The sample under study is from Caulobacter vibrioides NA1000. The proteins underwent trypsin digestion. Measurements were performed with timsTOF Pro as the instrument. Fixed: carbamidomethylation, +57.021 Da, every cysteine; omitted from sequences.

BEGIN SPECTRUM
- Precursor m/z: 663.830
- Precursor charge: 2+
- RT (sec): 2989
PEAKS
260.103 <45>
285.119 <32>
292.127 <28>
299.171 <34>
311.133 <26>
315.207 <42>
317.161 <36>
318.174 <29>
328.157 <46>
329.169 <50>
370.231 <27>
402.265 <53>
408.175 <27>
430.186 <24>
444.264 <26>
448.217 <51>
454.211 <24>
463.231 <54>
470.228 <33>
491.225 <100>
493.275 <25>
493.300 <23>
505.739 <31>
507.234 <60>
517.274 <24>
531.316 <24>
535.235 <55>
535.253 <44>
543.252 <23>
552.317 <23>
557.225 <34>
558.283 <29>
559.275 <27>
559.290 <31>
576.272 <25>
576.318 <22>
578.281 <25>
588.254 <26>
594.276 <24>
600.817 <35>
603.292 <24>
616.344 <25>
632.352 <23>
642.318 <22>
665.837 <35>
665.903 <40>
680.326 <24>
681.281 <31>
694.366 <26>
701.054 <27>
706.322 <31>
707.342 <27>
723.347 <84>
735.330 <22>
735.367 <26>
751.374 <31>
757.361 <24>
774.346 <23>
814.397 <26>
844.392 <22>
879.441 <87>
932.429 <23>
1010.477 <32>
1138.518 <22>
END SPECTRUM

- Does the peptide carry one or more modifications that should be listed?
  No, nothing to report.

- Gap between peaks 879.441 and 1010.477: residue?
  Gap: 131.036 | Match: methionine (M) | Residue mass: 131.040

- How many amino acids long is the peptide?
  11 amino acid residues.

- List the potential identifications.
  AQQYIFQMQGL, 99%

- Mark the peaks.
  m/z 448.217: y4
m/z 576.272: y5
m/z 723.347: y6
m/z 328.157: b3
m/z 491.225: b4
m/z 751.374: b6
m/z 879.441: b7
m/z 1010.477: b8
m/z 1138.518: b9
m/z 299.171: y3-H2O
m/z 706.322: y6-NH3
m/z 311.133: b3-NH3
m/z 463.231: a4
m/z 535.235: int(FQMQ)

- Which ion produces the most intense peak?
  At m/z 491.225 the ion is b4, which denotes the first 4 residues (AQQY), charge 1+.

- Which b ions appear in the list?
  b3, b4, b6, b7, b8 and b9.